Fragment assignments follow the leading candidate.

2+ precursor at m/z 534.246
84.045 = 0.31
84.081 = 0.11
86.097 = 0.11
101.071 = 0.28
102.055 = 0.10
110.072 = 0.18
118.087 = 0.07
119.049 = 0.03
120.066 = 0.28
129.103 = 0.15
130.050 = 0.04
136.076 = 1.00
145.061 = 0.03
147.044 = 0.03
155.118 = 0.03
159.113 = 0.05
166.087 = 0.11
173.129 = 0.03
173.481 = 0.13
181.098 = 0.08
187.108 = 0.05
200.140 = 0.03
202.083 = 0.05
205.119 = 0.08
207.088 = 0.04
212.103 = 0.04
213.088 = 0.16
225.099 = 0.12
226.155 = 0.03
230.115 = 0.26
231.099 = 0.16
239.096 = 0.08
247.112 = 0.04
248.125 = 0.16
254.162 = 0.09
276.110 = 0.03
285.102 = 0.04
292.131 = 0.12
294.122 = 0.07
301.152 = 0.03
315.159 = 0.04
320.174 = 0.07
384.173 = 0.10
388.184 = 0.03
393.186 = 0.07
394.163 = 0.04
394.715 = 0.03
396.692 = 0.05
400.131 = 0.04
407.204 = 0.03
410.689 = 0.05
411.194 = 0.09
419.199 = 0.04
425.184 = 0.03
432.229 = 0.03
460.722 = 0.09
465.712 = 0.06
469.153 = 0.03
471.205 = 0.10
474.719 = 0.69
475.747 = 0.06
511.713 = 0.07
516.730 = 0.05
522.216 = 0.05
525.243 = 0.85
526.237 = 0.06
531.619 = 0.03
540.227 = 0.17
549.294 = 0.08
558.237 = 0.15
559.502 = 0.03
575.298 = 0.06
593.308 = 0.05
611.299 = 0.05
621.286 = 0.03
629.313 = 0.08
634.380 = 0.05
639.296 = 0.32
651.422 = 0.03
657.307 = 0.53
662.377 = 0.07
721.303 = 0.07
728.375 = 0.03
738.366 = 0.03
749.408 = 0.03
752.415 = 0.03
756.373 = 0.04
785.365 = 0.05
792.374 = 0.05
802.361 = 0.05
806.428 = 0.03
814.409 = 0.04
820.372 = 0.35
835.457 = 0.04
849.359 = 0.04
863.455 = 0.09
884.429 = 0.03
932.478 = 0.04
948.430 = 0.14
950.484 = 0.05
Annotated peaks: 120.066 y1, 248.125 y2, 411.194 y3, 247.112 b2, 384.173 b3, 471.205 b4, 558.237 b5, 657.307 b6, 820.372 b7, 410.689 b7++, 948.430 b8, 474.719 b8++, 102.055 y1-H2O, 230.115 y2-H2O, 231.099 y2-NH3, 394.163 y3-NH3, 320.174 b3-CH4SO, 407.204 b4-CH4SO, 540.227 b5-H2O, 593.308 b6-CH4SO, 639.296 b6-H2O, 756.373 b7-CH4SO, 802.361 b7-H2O, 884.429 b8-CH4SO, 465.712 b8-H2O++, 629.313 a6, 792.374 a7, 525.243 p-H2O++, 159.113 int(SV-CO), 187.108 int(SV), 207.088 int(HS-H2O), 225.099 int(HS), 285.102 int(M[Oxidation]H), 292.131 int(YQ), 84.045 imm(Q-NH3), 101.071 imm(Q), 110.072 imm(H), 136.076 imm(Y)
Call: VM[Oxidation]HSSVYQT [high]
Modifications: oxidation on M2 | Explained intensity: 68% | Backbone bonds with an ion: 7 of 8 | Source protein: Roquin-2 (RC3H2, Q9HBD1) | Location: 722-730 | Precursor neutral mass: 1066.477 Da | Order not shown by the fragments: V1-M2

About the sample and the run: Sample species: Homo sapiens. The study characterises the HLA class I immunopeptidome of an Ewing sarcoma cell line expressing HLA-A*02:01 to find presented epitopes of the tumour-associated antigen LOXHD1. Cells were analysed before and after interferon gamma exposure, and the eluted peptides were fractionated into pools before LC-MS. Conditions of this sample: run type: fraction series; strain: SK-N-MC expressing HLA-A*02:01; material: cells; health: Ewing sarcoma; treatment: interferon gamma; dose: 100 IU/mL; time: 24 h; extract: HLA class I peptides (bb7.2 immunoprecipitation); fraction: 10. Measurement was carried out with no protease digestion. Setup: Orbitrap Fusion, HCD.